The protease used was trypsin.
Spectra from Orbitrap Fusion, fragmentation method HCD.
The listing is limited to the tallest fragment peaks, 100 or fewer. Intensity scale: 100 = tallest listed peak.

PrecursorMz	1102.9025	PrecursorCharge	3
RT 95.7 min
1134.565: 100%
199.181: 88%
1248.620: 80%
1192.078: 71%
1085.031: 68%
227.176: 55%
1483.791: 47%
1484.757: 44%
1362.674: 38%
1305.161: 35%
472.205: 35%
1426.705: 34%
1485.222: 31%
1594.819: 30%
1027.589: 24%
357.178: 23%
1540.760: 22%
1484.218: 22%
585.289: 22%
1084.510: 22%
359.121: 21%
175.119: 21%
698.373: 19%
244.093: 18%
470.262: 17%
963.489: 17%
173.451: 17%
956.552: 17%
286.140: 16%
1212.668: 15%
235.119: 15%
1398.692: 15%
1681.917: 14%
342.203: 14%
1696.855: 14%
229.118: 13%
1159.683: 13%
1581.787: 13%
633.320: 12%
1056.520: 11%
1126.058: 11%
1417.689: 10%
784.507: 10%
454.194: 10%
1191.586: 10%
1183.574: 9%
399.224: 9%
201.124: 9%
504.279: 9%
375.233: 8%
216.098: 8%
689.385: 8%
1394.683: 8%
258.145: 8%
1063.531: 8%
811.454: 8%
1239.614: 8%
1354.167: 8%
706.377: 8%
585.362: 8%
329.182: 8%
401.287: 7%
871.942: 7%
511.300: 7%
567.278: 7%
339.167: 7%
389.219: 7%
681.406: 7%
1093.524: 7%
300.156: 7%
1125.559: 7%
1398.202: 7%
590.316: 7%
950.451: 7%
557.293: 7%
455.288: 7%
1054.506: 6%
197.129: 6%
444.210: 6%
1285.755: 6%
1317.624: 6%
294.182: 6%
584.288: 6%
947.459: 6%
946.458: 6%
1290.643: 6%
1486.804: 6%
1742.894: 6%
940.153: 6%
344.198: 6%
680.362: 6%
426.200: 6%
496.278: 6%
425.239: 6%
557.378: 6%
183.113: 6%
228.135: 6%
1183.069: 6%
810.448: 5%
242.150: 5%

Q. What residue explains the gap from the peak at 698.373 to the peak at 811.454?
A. Taking the difference yields 113.081, in agreement with leucine or isoleucine (L/I), residue mass 113.084.

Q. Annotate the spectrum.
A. y(1)+ +R at 175.119 | y(3)+ +IS at 375.233 | y(4)+ +E at 504.279 | y(5)+ +E at 633.320 | y(8)+ +TSE at 950.451 | y(9)+ +I at 1063.531 | y(10)+ +Q at 1191.586 | y(11)+ +V at 1290.643 | y(14)+ +PGH at 1581.787 | y(17)++ +STR at 963.489 | y(19)++ +GE at 1056.520 | y(20)++ +G at 1085.031 | y(21)++ +V at 1134.565 | y(22)++ +D at 1192.078 | y(23)++ +I at 1248.620 | y(24)++ +I at 1305.161 | y(25)++ +D at 1362.674 | y(26)++ +A at 1398.202 | y(27)++ +G at 1426.705 | y(28)++ +D at 1484.218 | y(29)++ +L at 1540.760 | b(2)+ +LI at 227.176 | b(4)+ +LD at 455.288 | b(7)+ +GAD at 698.373 | b(8)+ +I at 811.454 | y(21)-H2O++ at 1125.559 | y(21)-NH3++ at 1126.058 | y(22)-H2O++ at 1183.069 | y(22)-NH3++ at 1183.574 | y(23)-H2O++ at 1239.614 | y(25)-NH3++ at 1354.167 | y(27)-H2O++ at 1417.689 | b(7)-H2O+ at 680.362 | a(2)+ at 199.181 | internal IS-H2O at 183.113 | internal IS at 201.124 | internal VQ at 228.135 | internal LD at 229.118 | internal QI at 242.150 | internal DGA at 244.093 | internal LDG at 286.140 | internal ADI at 300.156 | internal ILD at 342.203 | internal LDGA at 357.178 | internal DGAD at 359.121 | internal ILDG at 399.224 | y(26)++ isotope at 1398.692

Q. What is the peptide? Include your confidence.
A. LILDGADIIDVGGESTRPGHVQITSEEEISR - almost certain

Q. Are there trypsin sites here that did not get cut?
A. Count: 0.